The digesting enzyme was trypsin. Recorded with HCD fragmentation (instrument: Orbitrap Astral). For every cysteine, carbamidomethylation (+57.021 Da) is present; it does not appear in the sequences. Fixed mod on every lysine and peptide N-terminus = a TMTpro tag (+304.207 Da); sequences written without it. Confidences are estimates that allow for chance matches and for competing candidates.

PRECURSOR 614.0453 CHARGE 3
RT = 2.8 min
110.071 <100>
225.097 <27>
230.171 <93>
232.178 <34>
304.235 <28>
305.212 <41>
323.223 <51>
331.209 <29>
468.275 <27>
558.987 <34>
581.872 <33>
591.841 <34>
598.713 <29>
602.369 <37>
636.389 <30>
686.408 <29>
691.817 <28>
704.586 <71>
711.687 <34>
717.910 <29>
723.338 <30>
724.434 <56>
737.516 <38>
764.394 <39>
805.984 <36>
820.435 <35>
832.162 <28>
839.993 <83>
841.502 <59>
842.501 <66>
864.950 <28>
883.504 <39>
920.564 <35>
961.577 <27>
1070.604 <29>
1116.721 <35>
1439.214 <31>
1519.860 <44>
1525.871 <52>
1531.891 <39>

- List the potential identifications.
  {"KLEHSWK": "85%"}

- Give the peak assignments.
  110.071 [imm H], 724.434 [y3+], 305.212 [tag ion], 737.516 [b1+], 602.369 [b5++], 1116.721 [b4+], 920.564 [precursor++], 686.408 [b6-H2O++]

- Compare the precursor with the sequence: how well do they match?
  Against the calculated m/z of 614.0469, the error is -2.6 ppm.

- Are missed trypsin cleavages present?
  1; cleavage was missed after K1.

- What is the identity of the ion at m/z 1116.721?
  m/z 1116.721 is due to b4+, that is, the first 4 residues (KLEH), charge 1+.